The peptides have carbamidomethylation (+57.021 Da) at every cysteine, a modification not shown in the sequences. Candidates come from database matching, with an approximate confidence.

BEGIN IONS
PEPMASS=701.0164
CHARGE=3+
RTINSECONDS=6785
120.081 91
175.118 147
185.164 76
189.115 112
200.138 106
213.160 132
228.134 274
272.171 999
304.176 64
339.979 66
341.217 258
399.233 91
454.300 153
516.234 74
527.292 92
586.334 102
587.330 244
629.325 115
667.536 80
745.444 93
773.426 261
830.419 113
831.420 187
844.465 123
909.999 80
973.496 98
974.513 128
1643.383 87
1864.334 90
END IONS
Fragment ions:
175.118	y1
272.171	y2
516.234	y4
629.325	y5
399.233	b3
527.292	b4
773.426	b6
844.465	b7
973.496	b8
120.081	immonium F
Proposed peptide: RLEQFVAEQQNEIEDPR
Match probability: 99%
Formula: C89H141N27O32 | Mass error: +1.8 ppm | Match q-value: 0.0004 | Source protein: GYF domain-containing protein (LOC112289848, A0A2K1LBS8) | Organism: Physcomitrium patens | Measured neutral mass: 2100.027 Da | Residues whose order the peaks leave open: R1-E3, F5-V6, Q9-E12, E14-D15

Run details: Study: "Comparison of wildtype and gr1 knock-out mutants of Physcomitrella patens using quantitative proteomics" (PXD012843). The sample is from Physcomitrium patens. Conditions of this sample: material: protonema; treatment: low light; mixed genotypes: wild type background (plastid roGFP2 sensor line) and gr1 knockout. The enzyme used for digestion was trypsin. Data were collected with HCD fragmentation on Q Exactive.